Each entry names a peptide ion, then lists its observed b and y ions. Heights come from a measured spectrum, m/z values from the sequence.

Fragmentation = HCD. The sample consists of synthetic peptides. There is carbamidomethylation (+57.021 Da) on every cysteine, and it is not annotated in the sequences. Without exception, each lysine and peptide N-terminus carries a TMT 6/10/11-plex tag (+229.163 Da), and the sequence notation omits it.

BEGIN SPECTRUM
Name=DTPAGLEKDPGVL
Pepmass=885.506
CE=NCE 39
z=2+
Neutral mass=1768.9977
1425.815:100 = y12
1385.768:100 = b9
1324.767:300 = y11
986.572:200 = y7
913.483:1000 = b7
857.529:400 = y6
819.959:300 = b12++
784.440:1000 = b6
770.425:1100 = b11++
741.914:200 = b10++
693.387:7300 = b9++
671.356:2000 = b5
635.874:800 = b8++
614.335:1100 = b4
543.298:200 = b3
500.271:100 = y5
446.245:4299 = b2
385.245:800 = y4
345.197:10000 = b1
231.170:700 = y2
END SPECTRUM

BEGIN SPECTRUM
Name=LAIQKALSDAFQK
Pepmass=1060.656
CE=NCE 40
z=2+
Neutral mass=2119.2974
1398.872:4800 = b9
1196.813:2200 = b7
1083.729:4399 = b6
1037.583:2100 = y7
1012.692:3401 = b5
924.499:2400 = y6
722.440:7998 = y4
699.940:2600 = b9++
655.434:3999 = b4
651.403:2400 = y3
542.368:1801 = b6++
527.375:4399 = b3
504.334:3000 = y2
414.291:10000 = b2
376.276:8501 = y1
343.254:6201 = b1
END SPECTRUM

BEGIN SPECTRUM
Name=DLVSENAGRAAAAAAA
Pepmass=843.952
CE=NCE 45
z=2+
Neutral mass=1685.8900
1342.707:800 = y15
1229.623:300 = y14
1130.555:700 = y13
1043.523:200 = y12
1015.526:500 = b8
958.504:500 = b7
914.480:600 = y11
887.467:1500 = b6
800.437:500 = y10
773.424:1899 = b5
729.400:300 = y9
728.391:200 = b13++
692.873:300 = b12++
672.379:200 = y8
657.354:300 = b11++
644.382:1600 = b4
586.317:400 = b9++
557.350:3401 = b3
458.281:4099 = b2
345.197:10000 = b1
232.129:100 = y3
161.092:500 = y2
END SPECTRUM

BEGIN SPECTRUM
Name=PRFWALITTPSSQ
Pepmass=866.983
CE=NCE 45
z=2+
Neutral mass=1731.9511
1113.677:700 = b7
1000.593:5698 = b6
887.509:7402 = b5
816.472:2500 = b4
630.393:1200 = b3
607.866:600 = b8++
557.342:1700 = b7++
500.800:7500 = b6++
483.324:2500 = b2
418.193:3601 = y4
321.140:1801 = y3
234.108:9199 = y2
147.076:10000 = y1
END SPECTRUM

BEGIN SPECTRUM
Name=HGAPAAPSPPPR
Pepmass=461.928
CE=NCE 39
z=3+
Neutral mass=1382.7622
792.436:300 = y8
734.415:700 = b6
721.399:300 = y7
663.378:2100 = b5
650.362:3401 = y6
592.340:500 = b4
553.309:2300 = y5
495.288:10000 = b3
466.277:5098 = y4
424.251:2700 = b2
369.224:2600 = y3
367.229:1100 = b1
332.192:600 = b5++
325.685:200 = y6++
296.674:700 = b4++
272.172:800 = y2
248.147:1400 = b3++
233.642:2500 = y4++
212.629:700 = b2++
185.116:200 = y3++
184.118:400 = b1++
175.119:1300 = y1
END SPECTRUM

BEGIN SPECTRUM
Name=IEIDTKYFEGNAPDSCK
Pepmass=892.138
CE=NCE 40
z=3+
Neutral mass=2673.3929
1516.694:500 = y11
1353.631:1400 = y10
1321.777:500 = b7
1206.562:1200 = y9
1158.714:700 = b6
1077.520:2800 = y8
1026.538:1000 = b14++
1020.498:800 = y7
988.003:1100 = y13++
920.498:600 = b12++
906.455:3301 = y6
884.980:3501 = b11++
835.418:9600 = y5
827.958:900 = b10++
801.456:2200 = b5
799.448:1801 = b9++
738.365:2100 = y4
734.926:1200 = b8++
700.408:9199 = b4
661.392:1899 = b7++
623.338:10000 = y3
585.381:2400 = b3
579.860:2100 = b6++
536.306:2300 = y2
472.297:7500 = b2
418.213:700 = y5++
376.276:8101 = y1
343.254:6299 = b1
END SPECTRUM

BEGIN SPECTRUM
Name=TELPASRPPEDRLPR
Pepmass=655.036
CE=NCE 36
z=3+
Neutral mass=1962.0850
984.568:602 = b7
979.532:2651 = y8
894.994:5903 = b14++
882.479:1205 = y7
846.468:723 = b13++
828.466:1445 = b6
816.944:1085 = y14++
789.925:1085 = b12++
785.426:844 = y6
752.423:1566 = y13++
741.434:1566 = b5
711.875:10000 = b11++
695.881:1205 = y12++
670.397:723 = b4
656.384:1205 = y5
654.361:2529 = b10++
573.345:4700 = b3
541.357:5542 = y4
492.787:9639 = b7++
490.270:1807 = y8++
460.260:4578 = b2
385.256:2169 = y3
331.218:1566 = b1
328.696:602 = y5++
272.172:2410 = y2
271.182:1085 = y4++
175.119:4700 = y1
END SPECTRUM

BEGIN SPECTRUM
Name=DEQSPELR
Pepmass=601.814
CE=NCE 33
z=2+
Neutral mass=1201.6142
1028.510:800 = b7
915.426:5000 = b6
858.432:1200 = y7
786.383:100 = b5
729.389:800 = y6
689.330:2200 = b4
601.330:6099 = y5
514.298:600 = y4
474.240:1300 = b2
345.197:1700 = b1
288.203:10000 = y2
175.119:3301 = y1
END SPECTRUM

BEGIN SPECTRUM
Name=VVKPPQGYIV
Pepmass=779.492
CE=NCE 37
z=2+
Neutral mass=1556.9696
1327.814:300 = b8
1229.745:700 = y9
1164.750:200 = b7
1130.677:900 = y8
1107.729:200 = b6
785.565:3799 = b3
773.419:8701 = y7
720.953:3701 = b9++
676.366:700 = y6
664.411:10000 = b8++
582.879:6699 = b7++
554.368:4500 = b6++
428.307:2500 = b2
329.239:4199 = b1
231.170:1000 = y2
END SPECTRUM